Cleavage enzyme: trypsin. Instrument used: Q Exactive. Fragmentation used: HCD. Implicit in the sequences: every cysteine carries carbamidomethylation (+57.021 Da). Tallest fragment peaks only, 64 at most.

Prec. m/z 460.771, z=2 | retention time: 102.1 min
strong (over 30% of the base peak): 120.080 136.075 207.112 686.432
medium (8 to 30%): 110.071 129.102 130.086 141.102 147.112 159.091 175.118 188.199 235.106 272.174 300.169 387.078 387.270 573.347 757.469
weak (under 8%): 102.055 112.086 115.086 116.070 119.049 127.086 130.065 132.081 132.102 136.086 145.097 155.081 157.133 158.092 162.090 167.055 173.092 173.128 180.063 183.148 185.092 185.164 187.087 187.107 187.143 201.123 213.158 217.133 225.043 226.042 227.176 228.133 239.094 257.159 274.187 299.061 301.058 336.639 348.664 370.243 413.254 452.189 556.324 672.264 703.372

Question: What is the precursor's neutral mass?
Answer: Taking the proton mass 1.00728 off the m/z and then multiplying by 2 gives 919.527 Da.

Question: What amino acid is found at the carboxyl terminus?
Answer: Arginine, symbol R.

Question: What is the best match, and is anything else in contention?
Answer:
1. YALWLVR (confidence 0.99)

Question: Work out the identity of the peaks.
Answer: 136.075 = Imm-Y; 207.112 = a2+; 686.432 = y5+; 175.118 = y1+; 235.106 = b2+; 573.347 = y4+; 387.270 = y3+; 159.091 = Imm-W; 757.469 = y6+; 300.169 = int(LW); 272.174 = int(LW-CO); 274.187 = y2+; 257.159 = y2-NH3+; 158.092 = y1-NH3+; 370.243 = y3-NH3+; 556.324 = y4-NH3+; 413.254 = int(LWL); 185.164 = int(LV-CO); 112.086 = Imm-R-NH3; 213.158 = int(LV)

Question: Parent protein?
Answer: Alternative oxidase (DASC09_029440, A0AAV5QLL4, Saccharomycopsis crataegensis), residues 141 to 147.

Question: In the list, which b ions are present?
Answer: b2.